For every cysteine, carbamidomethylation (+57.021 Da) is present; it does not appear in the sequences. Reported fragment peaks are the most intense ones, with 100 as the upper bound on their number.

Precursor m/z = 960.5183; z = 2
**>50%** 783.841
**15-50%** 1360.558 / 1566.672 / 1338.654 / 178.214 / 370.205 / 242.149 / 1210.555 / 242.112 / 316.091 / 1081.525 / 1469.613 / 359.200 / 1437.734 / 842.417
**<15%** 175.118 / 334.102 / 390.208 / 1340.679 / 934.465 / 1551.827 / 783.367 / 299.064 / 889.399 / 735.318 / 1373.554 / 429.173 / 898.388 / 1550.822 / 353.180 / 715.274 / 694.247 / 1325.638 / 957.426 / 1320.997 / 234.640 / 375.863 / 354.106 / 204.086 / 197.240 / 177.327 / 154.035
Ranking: {"IQQLVKEFFNGKEPSR": "99%"}
PTMs: none
Calculated monoisotopic mass: 1919.0265 Da
Mass error: -2.3 ppm
Share of listed intensity explained: 27%
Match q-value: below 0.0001
Source protein: Endoplasmic reticulum chaperone BiP (HSPA5, P11021)
Residues: 371-386
Residues the ladder does not order: I1-Q2, K6-E7, F9-E13, P14-S15
Fragment matches:
175.118: y1
242.149: b2
353.180: b3-NH3
359.200: y3
370.205: b3
934.465: y8
1081.525: y9
1338.654: y11
1437.734: y12
1550.822: y13
1551.827: y13 13C
Another precursor seems to contribute: SGPLPPGGWDDSHLDSAGR (2+), giving b3 242.112, y4 390.208, y9 957.426, y15 1566.672

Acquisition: organism=Homo sapiens. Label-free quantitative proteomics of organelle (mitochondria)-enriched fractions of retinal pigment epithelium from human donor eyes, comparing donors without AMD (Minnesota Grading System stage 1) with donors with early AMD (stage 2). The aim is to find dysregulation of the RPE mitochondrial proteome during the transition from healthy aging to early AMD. Sample conditions: material: retinal pigment epithelium, organelle-enriched fraction; clinical group: no AMD (Minnesota Grading System stage 1). The protease used was trypsin. The peptides were measured on Orbitrap Fusion Lumos.